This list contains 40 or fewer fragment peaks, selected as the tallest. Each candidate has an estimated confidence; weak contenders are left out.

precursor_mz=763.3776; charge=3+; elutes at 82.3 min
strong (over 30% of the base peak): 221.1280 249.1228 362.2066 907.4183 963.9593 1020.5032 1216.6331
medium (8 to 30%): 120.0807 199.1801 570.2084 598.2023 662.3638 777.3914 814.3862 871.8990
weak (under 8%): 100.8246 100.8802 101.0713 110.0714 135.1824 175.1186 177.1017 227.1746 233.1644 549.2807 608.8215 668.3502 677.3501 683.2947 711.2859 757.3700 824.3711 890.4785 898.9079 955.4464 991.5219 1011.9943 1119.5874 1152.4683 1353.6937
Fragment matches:
* 175.1186 = y1+ +R
* 549.2807 = y4+ +C[Carbamidomethyl]IT
* 662.3638 = y5+ +I
* 777.3914 = y6+ +D
* 890.4785 = y7+ +I
* 991.5219 = y8+ +T
* 1119.5874 = y9+ +Q
* 1216.6331 = y10+ +P
* 608.8215 = y10++
* 1353.6937 = y11+ +H
* 677.3501 = y11++
* 757.3700 = y12++ +C[Carbamidomethyl]
* 814.3862 = y13++ +N
* 871.8990 = y14++ +D
* 907.4183 = y15++ +A
* 963.9593 = y16++ +I
* 1020.5032 = y17++ +L
* 249.1228 = b2+ +TF
* 362.2066 = b3+ +L
* 668.3502 = y11-H2O++
* 898.9079 = y15-NH3++
* 955.4464 = y16-NH3++
* 1011.9943 = y17-NH3++
* 221.1280 = a2+
* 199.1801 = internal LI-CO
* 227.1746 = internal LI
* 101.0713 = Q immonium
* 110.0714 = H immonium
* 120.0807 = F immonium
Match: TFLIADNC[Carbamidomethyl]HPQTIDIC[Carbamidomethyl]ITR
Confidence in the match: 99%
Not ruled out: n/a
Chemical formula: C98H158N28O31S2
Error: +0.9 ppm
Matched intensity: 92%
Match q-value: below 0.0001
Observed mass: 2287.111 Da
Order not fixed by the main ion series: T1-F2, C16-T18

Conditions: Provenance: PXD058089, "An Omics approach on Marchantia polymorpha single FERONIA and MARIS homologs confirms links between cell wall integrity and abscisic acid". The origin of the sample is Marchantia polymorpha. Sample details: run type: fraction series; material: thallus with rhizoids; pooled conditions: Tak-1, Tak-2, Mpfer-1, Mpmri-1; extract: strong cation exchange fractionation; fraction: SCX fraction 8. The peptides result from digestion with trypsin. Instrument: Q Exactive Plus; fragmentation: HCD.